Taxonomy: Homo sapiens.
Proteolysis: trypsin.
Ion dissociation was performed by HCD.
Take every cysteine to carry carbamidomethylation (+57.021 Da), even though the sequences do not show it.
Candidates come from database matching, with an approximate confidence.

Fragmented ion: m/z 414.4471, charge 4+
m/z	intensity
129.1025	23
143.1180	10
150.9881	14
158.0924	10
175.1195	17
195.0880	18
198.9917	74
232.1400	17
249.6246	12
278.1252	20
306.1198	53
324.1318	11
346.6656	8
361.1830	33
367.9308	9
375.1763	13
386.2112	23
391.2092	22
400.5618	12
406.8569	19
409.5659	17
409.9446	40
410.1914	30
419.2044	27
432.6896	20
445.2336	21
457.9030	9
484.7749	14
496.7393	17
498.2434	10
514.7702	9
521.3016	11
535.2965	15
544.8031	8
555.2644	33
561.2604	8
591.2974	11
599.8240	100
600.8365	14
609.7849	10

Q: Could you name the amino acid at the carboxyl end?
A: Arginine [R].

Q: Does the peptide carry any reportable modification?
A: No modifications to list.

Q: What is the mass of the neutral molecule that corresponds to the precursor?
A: 1653.759 Da, i.e. (m/z − 1.00728) × 4.

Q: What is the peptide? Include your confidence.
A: EGHLPEKDGHGHEGR (secure, 99%)

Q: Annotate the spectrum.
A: 158.0924: y1-NH3, 175.1195: y1, 195.0880: int. GH, 232.1400: y2, 249.6246: y4(2+), 306.1198: b3-H2O, 324.1318: b3, 346.6656: y6(2+), 361.1830: y3, 367.9308: y13(4+), 375.1763: y7(2+), 406.8569: y11(3+), 409.9446: precursor-H2O(4+), 410.1914: precursor-NH3(4+), 419.2044: b4-H2O, 432.6896: y8(2+), 496.7393: y9(2+), 498.2434: y4, 555.2644: y5, 561.2604: y10(2+), 609.7849: y11(2+)